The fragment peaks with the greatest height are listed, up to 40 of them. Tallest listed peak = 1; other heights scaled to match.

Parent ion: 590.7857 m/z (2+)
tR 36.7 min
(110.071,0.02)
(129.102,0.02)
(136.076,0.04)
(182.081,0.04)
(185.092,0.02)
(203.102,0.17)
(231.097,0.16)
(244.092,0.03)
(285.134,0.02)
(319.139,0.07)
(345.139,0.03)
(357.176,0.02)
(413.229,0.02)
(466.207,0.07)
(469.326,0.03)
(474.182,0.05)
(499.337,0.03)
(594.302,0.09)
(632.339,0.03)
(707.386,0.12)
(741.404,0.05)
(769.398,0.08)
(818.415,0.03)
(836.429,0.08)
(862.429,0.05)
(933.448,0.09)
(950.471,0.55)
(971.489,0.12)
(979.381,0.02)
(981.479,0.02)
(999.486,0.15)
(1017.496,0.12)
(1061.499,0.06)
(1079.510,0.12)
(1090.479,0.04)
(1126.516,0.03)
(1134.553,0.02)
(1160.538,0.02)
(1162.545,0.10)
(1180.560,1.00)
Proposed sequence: TENELKFHY - 99%
Mass error: +0.7 ppm; Share of listed intensity explained: 84%; Bonds covered: 8 of 8; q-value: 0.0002; Protein match: Trafficking protein particle complex subunit 2-like protein (TRAPPC2L, Q9UL33); Position in protein: 22-30; Protein's organism: Homo sapiens; Observed mass: 1179.557 Da; Residues whose order the peaks leave open: none
Annotation:
110.071 → Imm-H
136.076 → Imm-Y
182.081 → y1
203.102 → a2
231.097 → b2
244.092 → internal-EN
285.134 → internal-FH
319.139 → y2
345.139 → b3
357.176 → internal-NEL
413.229 → internal-KFH
466.207 → y3
474.182 → b4
594.302 → y4
707.386 → y5
818.415 → y6-H2O
836.429 → y6
862.429 → b7
933.448 → y7-NH3
950.471 → y7
971.489 → a8
981.479 → b8-H2O
999.486 → b8
1061.499 → y8-H2O
1079.510 → y8
1180.560 → precursor

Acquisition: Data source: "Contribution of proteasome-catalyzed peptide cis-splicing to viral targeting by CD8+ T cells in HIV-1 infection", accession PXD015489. Sample organism: Homo sapiens. Experimental condition: strain: C8166; material: T cell line cells; treatment: uninfected; extract: HLA class I-bound peptides (W6/32 immunoprecipitation). The peptides were not produced by a protease digestion step. Spectrometer: Orbitrap Fusion Lumos.